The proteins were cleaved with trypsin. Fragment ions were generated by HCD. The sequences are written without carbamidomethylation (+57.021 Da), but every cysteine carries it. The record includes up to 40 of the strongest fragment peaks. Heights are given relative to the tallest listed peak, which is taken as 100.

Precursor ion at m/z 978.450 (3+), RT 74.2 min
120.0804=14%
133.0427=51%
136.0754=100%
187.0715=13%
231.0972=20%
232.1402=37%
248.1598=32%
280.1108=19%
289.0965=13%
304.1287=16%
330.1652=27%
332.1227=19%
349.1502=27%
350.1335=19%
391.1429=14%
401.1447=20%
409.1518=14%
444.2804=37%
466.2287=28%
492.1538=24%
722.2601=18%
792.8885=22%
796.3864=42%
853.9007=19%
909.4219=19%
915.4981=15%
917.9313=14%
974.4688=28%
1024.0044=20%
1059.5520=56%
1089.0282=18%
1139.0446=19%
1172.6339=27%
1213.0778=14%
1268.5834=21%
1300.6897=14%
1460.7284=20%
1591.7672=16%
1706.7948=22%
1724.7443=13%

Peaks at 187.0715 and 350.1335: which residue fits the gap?
The step is 163.0620; tyrosine (Y) has residue mass 163.0633 and matches it.

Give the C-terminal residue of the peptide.
Lysine, K.

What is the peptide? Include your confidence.
EGYCFTEVLQN(deam)MCQIGSSNRNPVTK [almost certain]

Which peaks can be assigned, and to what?
* 120.0804 = imm(F)
* 133.0427 = imm(C(cam))
* 136.0754 = imm(Y)
* 187.0715 = b2
* 231.0972 = int TE
* 248.1598 = y2
* 289.0965 = int CQ
* 330.1652 = int TEV
* 332.1227 = b3-H2O
* 350.1335 = b3
* 391.1429 = int CFT-H2O
* 409.1518 = int CFT
* 444.2804 = y4
* 492.1538 = b4-H2O
* 796.3864 = y14^2
* 853.9007 = y15^2
* 909.4219 = y16-NH3^2
* 915.4981 = y8
* 917.9313 = y16^2
* 974.4688 = y17^2
* 1024.0044 = y18^2
* 1059.5520 = y10
* 1139.0446 = y20^2
* 1172.6339 = y11
* 1300.6897 = y12
* 1460.7284 = y13
* 1591.7672 = y14
* 1706.7948 = y15

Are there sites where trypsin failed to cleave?
Missed cleavage count: 1; located after R20.